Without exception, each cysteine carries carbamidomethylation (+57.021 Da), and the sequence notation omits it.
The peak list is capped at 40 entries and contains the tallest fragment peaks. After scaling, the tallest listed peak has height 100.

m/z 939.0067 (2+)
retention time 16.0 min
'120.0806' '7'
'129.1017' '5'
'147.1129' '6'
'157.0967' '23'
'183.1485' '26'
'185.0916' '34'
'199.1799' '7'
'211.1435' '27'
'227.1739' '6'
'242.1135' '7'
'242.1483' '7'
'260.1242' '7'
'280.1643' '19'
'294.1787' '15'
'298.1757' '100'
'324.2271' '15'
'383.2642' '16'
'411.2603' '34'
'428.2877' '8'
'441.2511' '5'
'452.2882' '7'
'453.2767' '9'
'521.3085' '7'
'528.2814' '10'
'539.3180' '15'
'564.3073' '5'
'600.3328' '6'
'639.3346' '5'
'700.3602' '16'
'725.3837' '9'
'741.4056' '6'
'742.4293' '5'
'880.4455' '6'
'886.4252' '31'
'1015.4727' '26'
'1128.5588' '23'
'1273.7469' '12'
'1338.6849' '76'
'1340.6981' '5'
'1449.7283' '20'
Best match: SPLLQPIIEGETASFFK
Est. probability: 0.99
Share of listed intensity explained: 89%
Bonds covered: 12 of 16
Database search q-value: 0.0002
Order not shown by the fragments: S1-P2, P6-I7, G10-E11, T12-A13
Matched peaks:
120.0806 → imm. F
129.1017 → y1-H2O
147.1129 → y1
157.0967 → a2
183.1485 → internal-PL-CO
185.0916 → b2
199.1799 → internal-LL-CO
211.1435 → internal-PL
227.1739 → internal-LL
242.1135 → internal-TAS-H2O
242.1483 → internal-LQ
260.1242 → internal-TAS
280.1643 → b3-H2O
294.1787 → y2
298.1757 → b3
324.2271 → internal-PLL
383.2642 → a4
411.2603 → b4
441.2511 → y3
452.2882 → internal-PLLQ
521.3085 → b5-H2O
528.2814 → y4
539.3180 → b5
639.3346 → internal-PIIEGE
700.3602 → y6
886.4252 → y8
1015.4727 → y9
1128.5588 → y10
1338.6849 → y12
1449.7283 → y13-NH3

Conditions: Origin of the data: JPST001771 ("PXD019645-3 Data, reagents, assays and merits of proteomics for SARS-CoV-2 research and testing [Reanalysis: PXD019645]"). Conditions of this sample: material: cells. Digestion enzyme: trypsin. The mass spectrometer was Orbitrap Fusion Lumos.